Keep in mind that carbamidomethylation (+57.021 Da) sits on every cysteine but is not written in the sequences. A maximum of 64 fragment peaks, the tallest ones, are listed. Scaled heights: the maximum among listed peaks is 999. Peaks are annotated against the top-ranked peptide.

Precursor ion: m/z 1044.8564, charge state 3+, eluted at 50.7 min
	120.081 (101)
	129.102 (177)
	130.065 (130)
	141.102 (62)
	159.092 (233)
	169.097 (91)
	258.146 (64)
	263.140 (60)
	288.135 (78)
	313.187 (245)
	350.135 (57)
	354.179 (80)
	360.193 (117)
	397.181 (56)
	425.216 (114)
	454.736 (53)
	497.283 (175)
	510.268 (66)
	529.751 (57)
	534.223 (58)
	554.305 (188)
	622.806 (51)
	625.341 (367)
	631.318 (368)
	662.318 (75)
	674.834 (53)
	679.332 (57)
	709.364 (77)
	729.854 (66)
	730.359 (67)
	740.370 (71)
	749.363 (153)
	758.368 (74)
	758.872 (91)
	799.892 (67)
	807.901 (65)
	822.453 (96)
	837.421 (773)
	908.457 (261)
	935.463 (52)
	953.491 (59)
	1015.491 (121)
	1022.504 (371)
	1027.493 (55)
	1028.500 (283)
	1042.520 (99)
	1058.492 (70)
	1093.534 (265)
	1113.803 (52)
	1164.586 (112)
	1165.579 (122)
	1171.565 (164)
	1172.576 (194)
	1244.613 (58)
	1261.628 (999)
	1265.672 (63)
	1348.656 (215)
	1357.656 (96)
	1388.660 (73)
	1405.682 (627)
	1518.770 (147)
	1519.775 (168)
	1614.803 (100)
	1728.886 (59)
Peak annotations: {"y4": 497.283, "y5": 554.305, "y6": 625.341, "y7": 740.370, "y8": 837.421, "y9": 908.457, "y9++": 454.736, "y10": 1022.504, "y11": 1093.534, "y12": 1164.586, "y13": 1261.628, "y13++": 631.318, "y14": 1348.656, "y14++": 674.834, "y15": 1405.682, "y16": 1518.770, "b3": 350.135, "b5": 534.223, "b6": 662.318, "b10": 1058.492, "b10++": 529.751, "b11": 1171.565, "b12": 1357.656, "b12++": 679.332, "b13++": 729.854, "b14++": 758.368, "b15": 1614.803, "b15++": 807.901, "y13-NH3": 1244.613, "y13-NH3++": 622.806, "y15-NH3": 1388.660, "b14-H2O++": 749.363, "int. PA-CO": 141.102, "int. PA": 169.097, "int. TGV": 258.146, "int. WT": 288.135, "int. PSK": 313.187, "int. PAAN": 354.179, "int. PNGQ": 397.181, "int. PAANA": 425.216, "int. PNGQI": 510.268, "immonium F": 120.081, "immonium W": 159.092, "b13++ 13C": 730.359, "b14++ 13C": 758.872, "b11 13C": 1172.576, "y16 13C": 1519.775}
Putative IDs:
- FSDPSKPNGQIWTGVIGSPAANAPDAGPPQR 0.99
Molecular formula: C138H210N40O44 | Theoretical neutral mass: 3131.5425 Da | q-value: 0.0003 | Order not shown by the fragments: F1-D3, P4-S5, P7-Q10, P28-R31

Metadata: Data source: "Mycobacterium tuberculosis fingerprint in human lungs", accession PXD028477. Species in the dataset: Homo sapiens and Mycobacterium tuberculosis H37Rv. Sample conditions: material: exhaled breath condensate; extract: total protein, trypsin digest. Protease used: trypsin. Measured on Q Exactive HF-X.